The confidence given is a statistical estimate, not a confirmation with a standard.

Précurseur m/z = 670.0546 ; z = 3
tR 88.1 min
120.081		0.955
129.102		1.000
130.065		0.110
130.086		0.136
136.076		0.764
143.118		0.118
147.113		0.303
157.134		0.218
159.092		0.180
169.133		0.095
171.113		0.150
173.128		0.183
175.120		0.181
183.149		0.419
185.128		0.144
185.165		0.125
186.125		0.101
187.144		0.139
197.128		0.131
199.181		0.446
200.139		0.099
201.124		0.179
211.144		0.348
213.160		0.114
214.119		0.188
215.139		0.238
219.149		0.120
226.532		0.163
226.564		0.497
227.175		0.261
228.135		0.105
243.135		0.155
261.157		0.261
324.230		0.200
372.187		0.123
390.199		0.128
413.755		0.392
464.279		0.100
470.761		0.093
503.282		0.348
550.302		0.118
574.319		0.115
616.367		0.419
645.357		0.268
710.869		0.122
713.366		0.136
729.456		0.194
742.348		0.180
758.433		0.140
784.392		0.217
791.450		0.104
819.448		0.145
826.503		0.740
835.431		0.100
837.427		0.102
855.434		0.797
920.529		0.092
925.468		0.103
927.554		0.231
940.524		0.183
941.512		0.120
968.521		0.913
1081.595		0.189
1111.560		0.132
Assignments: 129.102 y1-H2O, 130.086 y1-NH3, 136.076 imm. Y, 143.118 internal-LG-CO, 147.113 y1, 157.134 internal-AL-CO, 171.113 internal-LG, 183.149 internal-PI-CO, 185.128 internal-AL, 187.144 internal-IT-CO, 197.128 internal-IT-H2O, 199.181 a2, 211.144 internal-PI, 215.139 internal-IT, 227.175 b2, 243.135 internal-LE, 261.157 y2, 324.230 internal-PII, 372.187 y3-H2O, 390.199 y3, 413.755 y7 2+, 464.279 y8 2+, 503.282 y4, 550.302 b5, 616.367 y5, 713.366 b6, 729.456 y6, 784.392 b7, 826.503 y7, 837.427 b8-H2O, 855.434 b8, 927.554 y8, 940.524 a9, 968.521 b9, 1081.595 b10
Best match: ILGEHYAALITPIILENK
Match probability: 0.99
Other possibilities: none close
PTMs: none
Elemental formula: C94H154N22O26
Precursor error: +0.7 ppm
Matched intensity: 68%
Bonds covered: 14 of 17
Source protein: histidine kinase (Ferpe_1664, H9UDX9)
Protein positions: 574-591
Order not fixed by the main ion series: G3-H5

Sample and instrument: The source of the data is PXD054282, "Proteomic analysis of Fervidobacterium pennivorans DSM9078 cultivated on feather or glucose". Sample from Fervidobacterium pennivorans DSM 9078. Sample conditions: strain: DSM 9078; genome: CP003260. Cleavage enzyme: trypsin. The spectra were recorded on Orbitrap Exploris 480.